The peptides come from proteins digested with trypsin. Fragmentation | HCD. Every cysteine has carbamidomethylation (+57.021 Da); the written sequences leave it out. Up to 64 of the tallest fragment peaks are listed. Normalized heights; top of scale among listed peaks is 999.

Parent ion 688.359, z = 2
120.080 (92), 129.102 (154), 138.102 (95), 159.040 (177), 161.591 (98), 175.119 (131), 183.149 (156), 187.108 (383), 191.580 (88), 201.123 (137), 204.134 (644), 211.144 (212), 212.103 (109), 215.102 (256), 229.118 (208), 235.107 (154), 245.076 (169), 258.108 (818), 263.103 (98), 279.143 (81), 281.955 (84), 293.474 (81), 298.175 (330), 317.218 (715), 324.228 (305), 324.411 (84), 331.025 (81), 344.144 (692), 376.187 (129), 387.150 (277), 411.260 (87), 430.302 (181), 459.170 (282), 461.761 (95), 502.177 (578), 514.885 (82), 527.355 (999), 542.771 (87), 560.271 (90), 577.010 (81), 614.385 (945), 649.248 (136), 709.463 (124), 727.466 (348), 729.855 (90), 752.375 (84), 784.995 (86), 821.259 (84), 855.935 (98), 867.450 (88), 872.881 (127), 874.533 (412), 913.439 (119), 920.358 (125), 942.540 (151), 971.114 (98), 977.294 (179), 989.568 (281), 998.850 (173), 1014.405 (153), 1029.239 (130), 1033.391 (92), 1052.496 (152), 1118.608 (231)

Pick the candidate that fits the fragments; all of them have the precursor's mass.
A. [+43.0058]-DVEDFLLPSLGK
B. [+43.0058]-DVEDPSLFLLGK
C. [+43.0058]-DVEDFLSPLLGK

C, i.e. [+43.0058]-DVEDFLSPLLGK. Per candidate, the matched b and y ions number 12 for A, 10 for B and 14 for C.

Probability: 99%
Assigned peaks: {"204.134": "y2", "317.218": "y3", "430.302": "y4", "527.355": "y5", "614.385": "y6", "727.466": "y7", "874.533": "y8", "989.568": "y9", "1118.608": "y10", "159.040": "b1", "258.108": "b2", "387.150": "b3", "502.177": "b4", "649.248": "b5", "129.102": "y1-18", "187.108": "y2-17", "709.463": "y7-18", "183.149": "int(PL-28)", "201.123": "int(LS)", "211.144": "int(PL)", "229.118": "int(VE)", "235.107": "int(DF-28)", "245.076": "int(ED)", "263.103": "int(DF)", "298.175": "int(LSP)", "324.228": "int(PLL)", "344.144": "int(VED)", "376.187": "int(DFL)", "411.260": "int(LSPL)", "120.080": "Imm-F"}